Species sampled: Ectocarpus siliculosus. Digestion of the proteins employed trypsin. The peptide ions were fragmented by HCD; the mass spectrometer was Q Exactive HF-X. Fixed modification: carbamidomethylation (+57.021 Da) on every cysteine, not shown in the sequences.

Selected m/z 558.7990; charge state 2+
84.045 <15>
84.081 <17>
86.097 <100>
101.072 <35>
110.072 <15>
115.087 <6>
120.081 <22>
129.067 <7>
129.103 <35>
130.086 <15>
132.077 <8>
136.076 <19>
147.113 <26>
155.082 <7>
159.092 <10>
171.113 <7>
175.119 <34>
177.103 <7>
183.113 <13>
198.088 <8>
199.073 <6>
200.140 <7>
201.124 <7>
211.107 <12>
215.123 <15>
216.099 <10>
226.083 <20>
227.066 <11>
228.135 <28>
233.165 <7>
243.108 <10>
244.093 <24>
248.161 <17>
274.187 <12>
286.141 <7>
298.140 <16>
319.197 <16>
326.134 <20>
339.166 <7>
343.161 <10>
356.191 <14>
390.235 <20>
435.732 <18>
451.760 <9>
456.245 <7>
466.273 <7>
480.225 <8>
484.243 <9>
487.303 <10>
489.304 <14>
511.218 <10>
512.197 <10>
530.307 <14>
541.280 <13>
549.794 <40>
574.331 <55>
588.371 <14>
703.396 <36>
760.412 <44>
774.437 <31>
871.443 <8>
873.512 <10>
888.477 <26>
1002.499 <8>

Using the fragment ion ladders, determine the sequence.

Taking the precursor at m/z 558.7990 with its charge of 2+, we get a neutral mass of 1115.583 Da.

y-ion ladder, read starting at the C-terminus, from H2O plus a proton (19.018):
y1 147.113: +128.095 = K
y2 248.161: +101.048 = T
y3 319.197: +71.036 = A
y4 390.235: +71.038 = A
y5 489.304: +99.069 = V
y6 588.371: +99.067 = V
y7 703.396: +115.025 = D
y8 774.437: +71.041 = A
y9 873.512: +99.075 = V
Last y -> MH+ (whole peptide): 243.08 = tentatively D + Q, or E + N, order unknown

b series (read from the N-terminus; start 1.007, a proton):
b2 244.093: +243.086 = tentatively D + Q, or E + N, or G + W, order unknown
b3 343.161: +99.068 = V

Putting the steps together: <gap 243.086>VADVVAATK. This is not a full sequence.

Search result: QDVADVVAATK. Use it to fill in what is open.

243.086 Da is QD, whose residues add up to 243.086.
Its calculated mass is 1115.582 Da, and the precursor gives 1115.583.

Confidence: high
Assignments: Q-NH3 immonium at 84.045; K-NH3 immonium at 84.081; a1 at 101.072; y1-H2O at 129.103; y1-NH3 at 130.086; y1 at 147.113; a2 at 216.099; b2-H2O at 226.083; b2-NH3 at 227.066; b2 at 244.093; y2 at 248.161; int. DVA at 286.141; y3 at 319.197; b3-NH3 at 326.134; b3 at 343.161; y4 at 390.235; y5 at 489.304; b5-H2O at 511.218; b5-NH3 at 512.197; p-H2O++ at 549.794; y6 at 588.371; y7 at 703.396; y8 at 774.437; y9 at 873.512